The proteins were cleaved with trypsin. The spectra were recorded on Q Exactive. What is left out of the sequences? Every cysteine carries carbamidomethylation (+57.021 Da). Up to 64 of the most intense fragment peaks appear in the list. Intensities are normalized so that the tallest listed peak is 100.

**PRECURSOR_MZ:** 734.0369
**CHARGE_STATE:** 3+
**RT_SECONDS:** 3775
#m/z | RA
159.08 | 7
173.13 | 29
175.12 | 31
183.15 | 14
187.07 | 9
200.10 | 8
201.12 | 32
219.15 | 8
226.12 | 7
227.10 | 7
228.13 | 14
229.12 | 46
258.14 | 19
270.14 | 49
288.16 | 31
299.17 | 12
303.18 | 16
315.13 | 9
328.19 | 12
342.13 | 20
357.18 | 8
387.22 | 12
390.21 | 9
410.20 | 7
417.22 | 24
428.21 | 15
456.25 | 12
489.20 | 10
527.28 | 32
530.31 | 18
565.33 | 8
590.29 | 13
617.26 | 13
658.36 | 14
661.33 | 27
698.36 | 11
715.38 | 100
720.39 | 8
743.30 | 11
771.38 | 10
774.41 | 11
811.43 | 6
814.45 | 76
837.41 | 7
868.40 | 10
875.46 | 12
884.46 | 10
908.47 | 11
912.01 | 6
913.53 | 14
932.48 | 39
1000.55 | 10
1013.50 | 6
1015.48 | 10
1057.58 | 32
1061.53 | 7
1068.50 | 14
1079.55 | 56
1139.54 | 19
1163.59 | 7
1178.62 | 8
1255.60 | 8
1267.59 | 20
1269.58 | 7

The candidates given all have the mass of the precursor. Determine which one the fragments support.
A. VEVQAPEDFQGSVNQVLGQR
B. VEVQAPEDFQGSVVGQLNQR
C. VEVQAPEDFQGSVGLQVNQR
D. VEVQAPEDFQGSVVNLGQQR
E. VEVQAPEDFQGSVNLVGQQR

B fits best. Match counts for b and y ions: 13 for A, 16 for B, 14 for C, 14 for D and 13 for E.

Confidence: firm, 99%
Explained peaks: 175.12 y1, 303.18 y2, 417.22 y3, 530.31 y4, 658.36 y5, 715.38 y6, 814.45 y7, 1000.55 y9, 1057.58 y10, 837.41 y15^2+, 229.12 b2, 328.19 b3, 456.25 b4, 527.28 b5, 868.40 b8, 1015.48 b9, 698.36 y6-NH3, 1269.58 b12-H2O, 201.12 a2, 200.10 int. QA, 227.10 int. PE, 228.13 int. VQ, 299.17 int. VQA, 342.13 int. PED, 357.18 int. EVQ, 428.21 int. EVQA, 489.20 int. PEDF, 617.26 int. PEDFQ